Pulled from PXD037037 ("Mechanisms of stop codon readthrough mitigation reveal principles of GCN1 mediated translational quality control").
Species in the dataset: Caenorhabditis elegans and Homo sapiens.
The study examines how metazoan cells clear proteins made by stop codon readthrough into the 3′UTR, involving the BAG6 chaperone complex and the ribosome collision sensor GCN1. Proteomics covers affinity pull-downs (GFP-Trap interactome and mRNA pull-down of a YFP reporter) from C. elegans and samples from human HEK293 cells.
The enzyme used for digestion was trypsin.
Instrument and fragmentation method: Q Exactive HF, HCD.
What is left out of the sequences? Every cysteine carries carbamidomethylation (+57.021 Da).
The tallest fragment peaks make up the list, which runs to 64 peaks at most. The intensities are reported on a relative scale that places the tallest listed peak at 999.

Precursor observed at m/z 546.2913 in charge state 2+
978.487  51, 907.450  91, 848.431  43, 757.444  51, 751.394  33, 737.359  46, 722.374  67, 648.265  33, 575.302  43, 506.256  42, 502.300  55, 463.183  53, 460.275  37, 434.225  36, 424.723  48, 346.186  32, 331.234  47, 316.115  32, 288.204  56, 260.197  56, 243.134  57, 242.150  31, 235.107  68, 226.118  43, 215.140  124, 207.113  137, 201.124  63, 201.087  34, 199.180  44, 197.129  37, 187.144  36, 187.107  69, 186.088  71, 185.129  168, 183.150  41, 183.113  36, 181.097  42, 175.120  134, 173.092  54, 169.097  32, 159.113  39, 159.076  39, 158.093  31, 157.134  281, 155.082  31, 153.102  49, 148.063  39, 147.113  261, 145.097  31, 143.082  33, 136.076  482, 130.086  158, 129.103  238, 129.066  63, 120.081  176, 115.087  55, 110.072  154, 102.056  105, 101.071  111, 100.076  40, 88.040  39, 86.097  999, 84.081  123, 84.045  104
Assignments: 147.113 = y1 +K; 260.197 = y2 +I; 331.234 = y3 +A; 460.275 = y4 +E; 575.302 = y5 +D; 722.374 = y6 +F; 907.450 = y8 +GQ; 978.487 = y9 +A; 185.129 = b2 +LA; 242.150 = b3 +G; 129.103 = y1-H2O; 130.086 = y1-NH3; 157.134 = a2; 129.066 = AG internal; 158.093 = GQ-CO internal; 173.092 = EA-CO internal; 186.088 = GQ internal; 201.087 = EA internal; 316.115 = DEA internal; 463.183 = FDEA internal; 84.045 = immonium E-H2O; 84.081 = immonium K-NH3; 86.097 = immonium L/I; 88.040 = immonium D; 101.071 = immonium Q; 102.056 = immonium E; 120.081 = immonium F
Proposed peptides:
#1 LAGQFDEAIK | firm, 99%
PTMs: none
Monoisotopic mass: 1090.5659 Da
Mass error: +2.0 ppm
Explained intensity: 59%
Bond coverage: 9 of 9
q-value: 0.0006